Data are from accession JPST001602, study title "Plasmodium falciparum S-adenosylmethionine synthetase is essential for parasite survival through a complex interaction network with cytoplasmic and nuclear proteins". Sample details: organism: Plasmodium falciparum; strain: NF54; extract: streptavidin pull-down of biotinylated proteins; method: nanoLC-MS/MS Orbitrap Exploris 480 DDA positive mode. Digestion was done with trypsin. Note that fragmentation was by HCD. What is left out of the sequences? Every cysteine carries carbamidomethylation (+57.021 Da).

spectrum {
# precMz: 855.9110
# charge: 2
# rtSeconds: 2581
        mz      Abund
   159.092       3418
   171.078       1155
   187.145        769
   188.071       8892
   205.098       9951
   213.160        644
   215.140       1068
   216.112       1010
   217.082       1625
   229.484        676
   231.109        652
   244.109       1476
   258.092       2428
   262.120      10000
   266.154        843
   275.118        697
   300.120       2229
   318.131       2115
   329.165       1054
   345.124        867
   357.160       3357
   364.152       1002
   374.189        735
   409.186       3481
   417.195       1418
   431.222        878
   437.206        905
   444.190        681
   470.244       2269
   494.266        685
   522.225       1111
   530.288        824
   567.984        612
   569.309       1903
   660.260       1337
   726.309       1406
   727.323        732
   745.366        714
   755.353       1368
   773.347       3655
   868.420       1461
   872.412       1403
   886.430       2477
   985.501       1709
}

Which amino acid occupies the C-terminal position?
The residue is tryptophan (W).

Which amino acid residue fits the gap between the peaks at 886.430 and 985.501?
Subtraction gives 99.071, which matches the residue mass of valine (V) (99.068).

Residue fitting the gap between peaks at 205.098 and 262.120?
gap=57.022; residue=glycine (G); residue mass=57.021

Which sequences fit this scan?
1) ITDSPCVLVTSEFGW (confidence 99%)

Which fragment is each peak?
imm W at 159.092 | a_2 at 187.145 | y_1 at 205.098 | internal VL at 213.160 | b_2 at 215.140 | internal TD at 217.082 | y_2-H2O at 244.109 | internal PC at 258.092 | y_2 at 262.120 | internal DSP at 300.120 | internal TSE at 318.131 | internal SPC at 345.124 | internal PCV at 357.160 | internal SEF at 364.152 | y_3 at 409.186 | b_4 at 417.195 | internal SPCV at 444.190 | internal PCVL at 470.244 | internal PCVLV at 569.309 | y_6 at 726.309 | b_7-H2O at 755.353 | b_7 at 773.347 | b_8-H2O at 868.420 | b_8 at 886.430 | b_9 at 985.501

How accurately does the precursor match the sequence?
That is an error of +6.1 ppm, since the calculated m/z is 855.9058.